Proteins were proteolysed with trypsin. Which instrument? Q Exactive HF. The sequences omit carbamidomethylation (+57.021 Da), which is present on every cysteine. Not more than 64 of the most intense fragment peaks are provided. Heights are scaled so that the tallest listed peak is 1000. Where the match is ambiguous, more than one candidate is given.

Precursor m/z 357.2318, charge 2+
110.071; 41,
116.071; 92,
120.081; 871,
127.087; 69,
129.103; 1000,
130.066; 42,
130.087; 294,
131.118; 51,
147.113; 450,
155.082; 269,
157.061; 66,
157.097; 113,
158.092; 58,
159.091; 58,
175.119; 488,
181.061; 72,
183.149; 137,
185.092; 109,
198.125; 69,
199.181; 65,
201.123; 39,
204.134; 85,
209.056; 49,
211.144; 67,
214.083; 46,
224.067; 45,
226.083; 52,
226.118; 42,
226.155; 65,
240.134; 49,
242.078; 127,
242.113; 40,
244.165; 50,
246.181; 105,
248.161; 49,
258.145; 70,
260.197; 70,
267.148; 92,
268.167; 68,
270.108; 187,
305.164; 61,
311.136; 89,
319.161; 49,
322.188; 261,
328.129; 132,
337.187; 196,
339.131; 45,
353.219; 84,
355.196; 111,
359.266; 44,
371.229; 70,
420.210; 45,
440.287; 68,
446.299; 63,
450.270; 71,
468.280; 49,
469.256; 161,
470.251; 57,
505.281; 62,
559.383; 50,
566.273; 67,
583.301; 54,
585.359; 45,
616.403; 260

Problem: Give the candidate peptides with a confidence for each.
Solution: PGLSLVK
Probability: 0.99

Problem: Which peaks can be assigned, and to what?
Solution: y1-H2O+ at 129.103; y1+ at 147.113; y1-NH3+ at 130.087; b2+ at 155.082; y6+ at 616.403; b4-H2O+ at 337.187; b4+ at 355.196; y2+ at 246.181; b5-H2O+ at 450.270; int. GLS at 258.145; int. GLSL at 371.229; a2+ at 127.087; a5+ at 440.287; b3+ at 268.167; y4+ at 446.299; y5+ at 559.383; b5+ at 468.280; int. GLS-H2O at 240.134; y3+ at 359.266

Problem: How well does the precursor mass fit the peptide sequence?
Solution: We calculate m/z 357.2314, so the error is +1.0 ppm.

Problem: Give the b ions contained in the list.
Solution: b2, b3, b4 and b5.

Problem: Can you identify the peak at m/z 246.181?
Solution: The ion at m/z 246.181 is y2+, corresponding to the last 2 residues (VK), charge 1+.